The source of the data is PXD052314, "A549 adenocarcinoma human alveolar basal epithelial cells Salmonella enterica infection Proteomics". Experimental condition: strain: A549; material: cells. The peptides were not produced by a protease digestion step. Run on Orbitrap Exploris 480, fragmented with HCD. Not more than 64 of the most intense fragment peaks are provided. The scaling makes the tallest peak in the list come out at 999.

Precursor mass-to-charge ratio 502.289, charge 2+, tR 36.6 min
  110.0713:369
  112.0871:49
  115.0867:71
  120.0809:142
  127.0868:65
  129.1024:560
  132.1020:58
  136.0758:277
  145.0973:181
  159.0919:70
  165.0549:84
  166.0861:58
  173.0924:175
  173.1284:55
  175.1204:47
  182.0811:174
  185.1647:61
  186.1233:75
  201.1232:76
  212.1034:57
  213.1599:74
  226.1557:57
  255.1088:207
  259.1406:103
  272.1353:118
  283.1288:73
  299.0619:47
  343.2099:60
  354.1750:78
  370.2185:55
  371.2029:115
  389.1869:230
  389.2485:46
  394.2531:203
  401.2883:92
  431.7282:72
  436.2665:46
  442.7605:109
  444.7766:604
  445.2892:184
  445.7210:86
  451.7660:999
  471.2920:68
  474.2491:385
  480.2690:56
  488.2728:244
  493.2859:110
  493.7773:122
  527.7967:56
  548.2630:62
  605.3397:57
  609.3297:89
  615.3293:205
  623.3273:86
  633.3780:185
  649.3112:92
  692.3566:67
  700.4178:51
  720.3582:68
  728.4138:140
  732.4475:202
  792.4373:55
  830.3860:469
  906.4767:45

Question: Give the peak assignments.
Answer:
112.0871  imm. R-NH3
255.1088  b2-NH3
259.1406  y2-NH3
272.1353  b2
343.2099  a3
354.1750  b3-NH3
371.2029  b3
389.2485  y3
436.2665  y7-NH3++
442.7605  b7++
444.7766  y7++
493.2859  prec-H2O++
493.7773  prec-NH3++
615.3293  b5
633.3780  y5
700.4178  a6
728.4138  b6
732.4475  y6

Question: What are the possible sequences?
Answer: DRVMIIRT - 99%

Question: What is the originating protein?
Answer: RuvB-like 1 (RUVBL1, Q9Y265, Homo sapiens), residues 356 to 363.

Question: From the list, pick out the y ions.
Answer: y3, y5, y6 and y7.